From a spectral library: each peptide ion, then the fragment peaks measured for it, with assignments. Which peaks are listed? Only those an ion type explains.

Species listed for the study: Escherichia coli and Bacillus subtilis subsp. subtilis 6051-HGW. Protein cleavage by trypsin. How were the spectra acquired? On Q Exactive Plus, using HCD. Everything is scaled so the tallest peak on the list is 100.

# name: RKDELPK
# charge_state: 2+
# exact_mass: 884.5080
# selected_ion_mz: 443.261
n	m/z	相対強度 [%]	帰属
1	70.066	29.3	imm P
2	84.081	37.4	imm K-NH3
3	86.097	7.6	imm L/I
4	129.103	31.8	y1-H2O
5	130.087	4.7	y1-NH3
6	147.113	17.4	y1
7	226.155	39.7	y2-H2O
8	244.166	100.0	y2
9	357.250	7.5	y3
10	370.210	24.7	b6 2+
11	400.231	22.5	b3
12	486.297	4.8	y4
13	529.275	24.7	b4
14	614.360	15.8	a5
15	642.360	40.2	b5
//
Confidence: 98%

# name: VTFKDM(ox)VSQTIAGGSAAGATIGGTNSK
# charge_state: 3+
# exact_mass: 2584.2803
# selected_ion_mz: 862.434
n	m/z	相対強度 [%]	帰属
1	449.235	9.9	y4
2	506.258	24.0	y5
3	563.276	78.1	y6
4	568.278	60.9	b10-H2O 2+
5	577.278	15.1	b10 2+
6	676.364	16.9	y7
7	738.354	11.0	b6
8	777.415	47.9	y8
9	837.416	37.7	b7
10	848.447	14.7	y9
11	905.467	100.0	y10
12	976.503	71.9	y11
13	1047.549	20.8	y12
14	1136.538	13.4	b10-NH3
15	1153.572	15.0	b10
16	1248.606	49.0	y15
17	1319.650	53.6	y16
//
Confidence: 99%